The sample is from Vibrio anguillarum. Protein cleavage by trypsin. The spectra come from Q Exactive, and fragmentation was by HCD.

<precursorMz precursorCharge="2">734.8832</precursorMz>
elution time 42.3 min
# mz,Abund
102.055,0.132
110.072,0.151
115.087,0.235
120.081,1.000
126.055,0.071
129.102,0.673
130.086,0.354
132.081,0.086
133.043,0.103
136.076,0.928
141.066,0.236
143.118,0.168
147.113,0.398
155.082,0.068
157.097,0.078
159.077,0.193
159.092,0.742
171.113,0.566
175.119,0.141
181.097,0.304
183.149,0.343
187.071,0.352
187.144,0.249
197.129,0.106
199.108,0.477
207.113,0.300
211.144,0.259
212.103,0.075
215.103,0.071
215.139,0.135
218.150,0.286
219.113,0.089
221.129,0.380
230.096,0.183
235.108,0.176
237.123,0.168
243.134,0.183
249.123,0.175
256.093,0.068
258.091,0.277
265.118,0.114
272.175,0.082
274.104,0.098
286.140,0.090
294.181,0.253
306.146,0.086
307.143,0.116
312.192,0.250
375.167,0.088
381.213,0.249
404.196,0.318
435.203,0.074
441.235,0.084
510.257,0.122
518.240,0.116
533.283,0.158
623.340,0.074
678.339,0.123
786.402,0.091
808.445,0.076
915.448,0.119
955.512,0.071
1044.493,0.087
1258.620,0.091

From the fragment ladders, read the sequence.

Precursor m/z 734.8832 at 2+ works out to 1467.752 Da neutral mass.

Start at 19.018 (water plus a proton) and follow the y series from the C-terminus:
y1 147.113: +128.095 = K
y2 218.150: +71.037 = A
y3 381.213: +163.063 = Y
y4 510.257: +129.044 = E
y5 623.340: +113.083 = L/I
y6 786.402: +163.062 = Y
y7 915.448: +129.046 = E
y8 1044.493: +129.045 = E
y10 1258.620: +214.127 = a gap that could be L/I + T
From: last y ion; to: whole peptide (MH+); difference: 210.14 = a gap that could be L/I + P

The b-ion series, read from the N-terminus, with a start of 1.007 (one proton):
b2 211.144: +210.137 = a gap that could be L/I + P
b3 312.192: +101.048 = T

Joining the ladders at b 312.192 and y 1044.493: 113.08 = L/I

From these steps alone: <210.137>TLEEYLEYAK. L stands for leucine or isoleucine, which have the same mass.

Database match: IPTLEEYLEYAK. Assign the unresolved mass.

210.137: IP, 210.137 by calculation
Peptide mass: 1467.750 Da (calculated).

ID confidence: 99%
Fragment matches: 147.113 is y1+ +K | 218.150 is y2+ +A | 381.213 is y3+ +Y | 510.257 is y4+ +E | 623.340 is y5+ +L | 786.402 is y6+ +Y | 915.448 is y7+ +E | 1044.493 is y8+ +E | 1258.620 is y10+ +TL | 678.339 is y11++ +P | 211.144 is b2+ +IP | 312.192 is b3+ +T | 129.102 is y1-H2O+ | 130.086 is y1-NH3+ | 294.181 is b3-H2O+ | 183.149 is a2+ | 441.235 is int(PTLE) | 102.055 is E immonium | 136.076 is Y immonium